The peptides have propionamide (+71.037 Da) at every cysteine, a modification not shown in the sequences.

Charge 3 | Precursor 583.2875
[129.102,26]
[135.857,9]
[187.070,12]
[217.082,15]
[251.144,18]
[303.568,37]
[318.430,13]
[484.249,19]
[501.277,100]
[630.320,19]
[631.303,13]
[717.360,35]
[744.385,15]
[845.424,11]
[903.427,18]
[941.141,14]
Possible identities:
  KVDNSSLTGESEPQTR (fairly high, 90%)
Modifications: none
Chemical formula: C70H118N22O30
Error: +1.3 ppm
Explained intensity: 73%
Bond coverage: 6 of 15
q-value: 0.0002
Cleavage: one end was not made by the enzyme
Peak assignments: int. GE at 187.070 | int. ES at 217.082 | y4++ at 251.144 | y4-NH3 at 484.249 | y4 at 501.277 | y5 at 630.320 | b6 at 631.303 | y6 at 717.360 | b7 at 744.385 | b8 at 845.424 | y8 at 903.427

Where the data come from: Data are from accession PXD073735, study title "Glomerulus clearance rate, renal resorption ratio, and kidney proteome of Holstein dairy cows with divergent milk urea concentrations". Sample species: Bos taurus. Kidney cortex and medulla powder was lysed, separated by SDS-PAGE, and each lane cut into 10 slices for in-gel trypsin digestion. Peptides were run on EASY-nLC 1200 C18 nanoLC with a Q Exactive HF Orbitrap; slice data merged per animal. Sample details: strain: German Holstein; material: kidney cortex and medulla; medium: total mixed ration, 15% crude protein. Digestion enzyme: trypsin. The experiment used Q Exactive HF as its mass spectrometer.